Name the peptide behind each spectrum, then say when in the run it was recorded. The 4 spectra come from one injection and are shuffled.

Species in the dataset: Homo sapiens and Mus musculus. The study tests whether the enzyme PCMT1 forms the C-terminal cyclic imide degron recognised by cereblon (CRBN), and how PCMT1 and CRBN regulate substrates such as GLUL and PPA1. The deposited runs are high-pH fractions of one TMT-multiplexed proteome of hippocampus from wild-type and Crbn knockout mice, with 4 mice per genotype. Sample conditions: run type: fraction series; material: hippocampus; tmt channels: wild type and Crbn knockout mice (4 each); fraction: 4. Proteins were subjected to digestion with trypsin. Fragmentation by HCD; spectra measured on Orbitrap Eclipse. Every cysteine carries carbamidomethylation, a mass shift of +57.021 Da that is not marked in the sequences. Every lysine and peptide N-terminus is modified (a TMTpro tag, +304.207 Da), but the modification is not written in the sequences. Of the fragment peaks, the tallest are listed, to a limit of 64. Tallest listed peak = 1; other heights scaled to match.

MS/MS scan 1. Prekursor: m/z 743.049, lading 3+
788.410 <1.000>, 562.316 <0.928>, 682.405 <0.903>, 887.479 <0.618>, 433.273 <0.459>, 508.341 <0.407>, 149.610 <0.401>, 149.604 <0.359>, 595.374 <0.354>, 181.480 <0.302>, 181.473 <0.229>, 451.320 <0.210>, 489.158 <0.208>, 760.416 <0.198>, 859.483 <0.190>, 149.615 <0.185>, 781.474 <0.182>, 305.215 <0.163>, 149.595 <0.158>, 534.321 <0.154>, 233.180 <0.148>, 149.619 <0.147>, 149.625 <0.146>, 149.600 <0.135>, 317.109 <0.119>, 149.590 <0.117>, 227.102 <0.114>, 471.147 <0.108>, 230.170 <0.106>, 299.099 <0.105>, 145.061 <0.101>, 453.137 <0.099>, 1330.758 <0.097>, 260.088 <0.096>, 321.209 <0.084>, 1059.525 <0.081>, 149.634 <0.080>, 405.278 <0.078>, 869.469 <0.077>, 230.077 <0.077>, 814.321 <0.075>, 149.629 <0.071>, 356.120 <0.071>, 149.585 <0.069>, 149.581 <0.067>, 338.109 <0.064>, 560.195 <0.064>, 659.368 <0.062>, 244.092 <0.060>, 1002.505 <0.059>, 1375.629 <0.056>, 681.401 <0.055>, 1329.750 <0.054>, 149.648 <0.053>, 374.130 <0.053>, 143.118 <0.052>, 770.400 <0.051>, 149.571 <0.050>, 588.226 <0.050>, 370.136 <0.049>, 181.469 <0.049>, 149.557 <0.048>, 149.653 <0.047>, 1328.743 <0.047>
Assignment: QEPEVN(deam)GGSGDAVSSGK [99%]
Fragment annotation: {"788.410": "b(4)", "562.316": "b(2)", "682.405": "y(4)", "887.479": "b(5)", "433.273": "b(1)", "508.341": "y(2)", "595.374": "y(3)", "451.320": "y(1)", "760.416": "a(4)", "859.483": "a(5)", "781.474": "y(5)", "305.215": "whole tag", "534.321": "a(2)", "317.109": "int N(deam)GGS", "227.102": "int EP", "145.061": "int GS", "260.088": "int SGD", "1059.525": "b(7)", "405.278": "a(1)", "869.469": "b(5)-18", "230.077": "int N(deam)GG", "659.368": "b(3)", "244.092": "int GDA", "1002.505": "b(6)", "1375.629": "b(11)", "770.400": "b(4)-18"}
tR = 74.4 min

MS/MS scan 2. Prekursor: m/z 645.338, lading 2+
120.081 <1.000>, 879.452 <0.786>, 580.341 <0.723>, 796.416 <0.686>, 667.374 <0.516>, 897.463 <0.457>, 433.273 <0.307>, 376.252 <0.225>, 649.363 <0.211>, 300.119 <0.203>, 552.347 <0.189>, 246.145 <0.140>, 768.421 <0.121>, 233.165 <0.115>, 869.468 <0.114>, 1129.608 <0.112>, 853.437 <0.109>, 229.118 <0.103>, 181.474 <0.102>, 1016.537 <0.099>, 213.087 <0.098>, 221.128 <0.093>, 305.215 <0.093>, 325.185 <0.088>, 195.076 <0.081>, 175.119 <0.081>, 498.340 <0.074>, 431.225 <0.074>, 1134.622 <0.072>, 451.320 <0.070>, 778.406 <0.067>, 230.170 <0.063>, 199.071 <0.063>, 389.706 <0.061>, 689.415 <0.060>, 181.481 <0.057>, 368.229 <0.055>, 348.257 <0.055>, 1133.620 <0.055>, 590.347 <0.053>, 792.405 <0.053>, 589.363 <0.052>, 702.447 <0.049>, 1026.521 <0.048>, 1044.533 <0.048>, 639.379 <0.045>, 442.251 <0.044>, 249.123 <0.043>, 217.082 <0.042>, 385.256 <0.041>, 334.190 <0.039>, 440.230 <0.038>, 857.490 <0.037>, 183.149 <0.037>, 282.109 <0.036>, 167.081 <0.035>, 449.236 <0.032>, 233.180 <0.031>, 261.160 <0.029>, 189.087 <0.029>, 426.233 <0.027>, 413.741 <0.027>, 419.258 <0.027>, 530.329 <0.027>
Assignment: AGFSETFLN [99%]
Fragment annotation: {"120.081": "Imm-F", "879.452": "b(6)-18", "580.341": "b(3)", "796.416": "b(5)", "667.374": "b(4)", "897.463": "b(6)", "433.273": "b(2)", "376.252": "b(1)", "649.363": "b(4)-18", "552.347": "a(3)", "246.145": "y(2)", "768.421": "a(5)", "233.165": "int FL-28", "869.468": "a(6)", "229.118": "y(2)-17", "1016.537": "a(7)", "221.128": "int TF-28", "305.215": "whole tag", "778.406": "b(5)-18", "199.071": "int SE-18", "348.257": "a(1)", "1026.521": "b(7)-18", "1044.533": "b(7)", "639.379": "a(4)", "249.123": "int TF", "217.082": "int SE", "261.160": "int FL", "189.087": "int SE-28"}
tR = 113.5 min

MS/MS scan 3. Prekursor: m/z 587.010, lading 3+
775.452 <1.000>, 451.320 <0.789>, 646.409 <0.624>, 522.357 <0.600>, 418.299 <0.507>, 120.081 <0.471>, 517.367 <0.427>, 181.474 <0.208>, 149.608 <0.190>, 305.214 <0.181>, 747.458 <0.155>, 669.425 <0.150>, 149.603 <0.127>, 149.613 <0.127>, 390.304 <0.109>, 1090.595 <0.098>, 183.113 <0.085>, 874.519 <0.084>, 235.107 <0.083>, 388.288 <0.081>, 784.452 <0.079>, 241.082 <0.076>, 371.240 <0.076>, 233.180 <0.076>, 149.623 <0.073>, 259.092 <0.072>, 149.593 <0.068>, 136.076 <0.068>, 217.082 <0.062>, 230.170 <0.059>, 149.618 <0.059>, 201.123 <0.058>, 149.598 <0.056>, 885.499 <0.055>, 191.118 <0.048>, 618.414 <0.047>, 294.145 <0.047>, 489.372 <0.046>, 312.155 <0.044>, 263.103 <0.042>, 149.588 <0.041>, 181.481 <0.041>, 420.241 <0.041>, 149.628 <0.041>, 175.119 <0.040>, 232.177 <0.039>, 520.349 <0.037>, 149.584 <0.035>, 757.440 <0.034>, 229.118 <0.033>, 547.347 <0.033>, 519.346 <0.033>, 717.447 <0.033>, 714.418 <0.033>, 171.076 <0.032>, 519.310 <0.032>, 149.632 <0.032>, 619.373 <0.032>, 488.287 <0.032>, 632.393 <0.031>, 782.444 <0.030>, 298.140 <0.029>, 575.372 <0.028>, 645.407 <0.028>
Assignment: LVQ(deam)EVTDFAK [99%]
Fragment annotation: {"775.452": "b(4)", "451.320": "y(1)", "646.409": "b(3)", "522.357": "y(2)", "418.299": "b(1)", "120.081": "Imm-F", "517.367": "b(2)", "305.214": "whole tag", "747.458": "a(4)", "669.425": "y(3)", "390.304": "a(1)", "1090.595": "b(7)", "183.113": "int VT-18", "874.519": "b(5)", "235.107": "int DF-28", "784.452": "y(4)", "241.082": "int Q(deam)E-18", "259.092": "int Q(deam)E", "217.082": "int TD", "201.123": "int VT", "885.499": "y(5)", "618.414": "a(3)", "489.372": "a(2)", "263.103": "int DF", "757.440": "b(4)-18", "229.118": "int VQ(deam)"}
tR = 137.2 min

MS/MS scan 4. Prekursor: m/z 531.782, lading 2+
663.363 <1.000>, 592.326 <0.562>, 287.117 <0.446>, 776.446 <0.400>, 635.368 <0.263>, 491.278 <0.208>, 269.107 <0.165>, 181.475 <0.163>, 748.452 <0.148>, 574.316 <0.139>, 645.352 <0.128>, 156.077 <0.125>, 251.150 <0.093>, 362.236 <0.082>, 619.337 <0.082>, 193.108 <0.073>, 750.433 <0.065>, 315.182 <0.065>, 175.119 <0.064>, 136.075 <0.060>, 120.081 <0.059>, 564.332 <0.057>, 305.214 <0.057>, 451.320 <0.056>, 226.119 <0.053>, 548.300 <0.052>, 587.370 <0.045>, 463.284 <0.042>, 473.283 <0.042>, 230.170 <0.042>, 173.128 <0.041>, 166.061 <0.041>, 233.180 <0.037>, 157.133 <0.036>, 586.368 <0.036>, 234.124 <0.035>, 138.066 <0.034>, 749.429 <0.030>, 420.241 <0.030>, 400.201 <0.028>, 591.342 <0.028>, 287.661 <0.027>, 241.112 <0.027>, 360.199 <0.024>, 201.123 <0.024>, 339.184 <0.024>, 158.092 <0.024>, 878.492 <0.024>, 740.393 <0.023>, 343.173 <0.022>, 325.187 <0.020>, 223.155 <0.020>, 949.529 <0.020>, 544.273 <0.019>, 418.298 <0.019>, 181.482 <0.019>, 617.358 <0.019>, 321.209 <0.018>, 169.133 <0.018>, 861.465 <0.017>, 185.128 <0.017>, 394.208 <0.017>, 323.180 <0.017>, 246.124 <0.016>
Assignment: GETALHM [90%]
Fragment annotation: {"663.363": "b(4)", "592.326": "b(3)", "287.117": "y(2)", "776.446": "b(5)", "635.368": "a(4)", "491.278": "b(2)", "269.107": "y(2)-18", "748.452": "a(5)", "574.316": "b(3)-18", "645.352": "b(4)-18", "251.150": "int LH", "362.236": "b(1)", "564.332": "a(3)", "305.214": "whole tag", "463.284": "a(2)", "157.133": "int AL-28", "400.201": "y(3)", "223.155": "int LH-28", "185.128": "int AL"}
tR = 74.8 min